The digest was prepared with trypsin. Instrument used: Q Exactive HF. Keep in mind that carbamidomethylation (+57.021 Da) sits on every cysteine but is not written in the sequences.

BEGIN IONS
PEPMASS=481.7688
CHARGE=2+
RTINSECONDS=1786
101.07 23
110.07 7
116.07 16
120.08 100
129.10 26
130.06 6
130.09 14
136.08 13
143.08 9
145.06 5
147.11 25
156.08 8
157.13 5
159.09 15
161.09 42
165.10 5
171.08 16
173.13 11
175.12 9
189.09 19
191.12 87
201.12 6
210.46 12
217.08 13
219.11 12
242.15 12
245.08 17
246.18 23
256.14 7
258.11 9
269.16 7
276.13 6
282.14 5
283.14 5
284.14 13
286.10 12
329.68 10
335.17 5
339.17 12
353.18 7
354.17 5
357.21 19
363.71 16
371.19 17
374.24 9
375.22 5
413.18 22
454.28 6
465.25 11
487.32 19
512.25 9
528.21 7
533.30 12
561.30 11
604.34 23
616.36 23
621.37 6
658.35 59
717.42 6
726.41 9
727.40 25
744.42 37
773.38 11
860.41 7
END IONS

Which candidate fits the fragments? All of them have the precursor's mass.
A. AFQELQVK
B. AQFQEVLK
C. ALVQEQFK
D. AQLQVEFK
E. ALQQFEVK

Selected: A, AFQELQVK.

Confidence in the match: confident, 99%
Fragment ions: 101.07 = imm(Q), 120.08 = imm(F), 129.10 = y1-H2O, 130.09 = y1-NH3, 147.11 = y1, 191.12 = a2, 219.11 = b2, 242.15 = int LQ, 246.18 = y2, 258.11 = int QE, 276.13 = int FQ, 353.18 = int QEL-H2O, 357.21 = y3-NH3, 363.71 = y6-H2O++, 371.19 = int QEL, 374.24 = y3, 487.32 = y4, 616.36 = y5, 726.41 = y6-H2O, 727.40 = y6-NH3, 744.42 = y6
Apparently also in the isolation window: TSDPWEVK [z=2] - 189.09 = b2, 375.22 = y3, 561.30 = y4, 658.35 = y5, 773.38 = y6, 860.41 = y7